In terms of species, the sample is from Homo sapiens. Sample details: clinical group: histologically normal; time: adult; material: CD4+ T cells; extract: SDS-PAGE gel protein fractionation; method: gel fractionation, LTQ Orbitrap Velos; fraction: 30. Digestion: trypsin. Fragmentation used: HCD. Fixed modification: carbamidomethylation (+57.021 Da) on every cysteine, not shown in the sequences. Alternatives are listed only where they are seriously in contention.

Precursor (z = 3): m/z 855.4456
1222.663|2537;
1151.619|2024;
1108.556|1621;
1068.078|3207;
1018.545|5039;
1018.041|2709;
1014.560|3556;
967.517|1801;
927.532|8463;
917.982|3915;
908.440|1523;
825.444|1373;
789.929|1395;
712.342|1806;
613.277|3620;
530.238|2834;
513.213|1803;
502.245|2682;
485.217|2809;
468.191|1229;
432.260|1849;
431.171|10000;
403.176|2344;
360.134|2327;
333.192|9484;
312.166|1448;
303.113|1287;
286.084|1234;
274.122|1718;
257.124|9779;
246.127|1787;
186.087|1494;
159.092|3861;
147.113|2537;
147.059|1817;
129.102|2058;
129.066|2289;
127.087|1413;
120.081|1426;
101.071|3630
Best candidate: [Carbamyl]-AGQMVTVWAAGAGVAHSPPSTLVWK
Estimated probability: 85%
Calculated monoisotopic mass: 2563.3006 Da
Precursor mass error: +5.6 ppm
Cleavages seen: 11 of 24
Taxon: Homo sapiens
What each peak is: 431.171 -> b4, 257.124 -> int AGAG, 333.192 -> y2, 927.532 -> y8, 1018.545 -> y20(2+) M+1, 917.982 -> y18(2+), 159.092 -> Imm-W, 101.071 -> Imm-Q, 613.277 -> b6-18, 1014.560 -> y9, 530.238 -> b5, 1018.041 -> y20(2+), 502.245 -> a5, 147.113 -> y1, 1222.663 -> y11, 403.176 -> a4, 129.066 -> int AG, 129.102 -> y1-18, 1151.619 -> y10, 432.260 -> y3, 712.342 -> b7-18, 513.213 -> b5-17, 967.517 -> y19(2+), 186.087 -> int GQ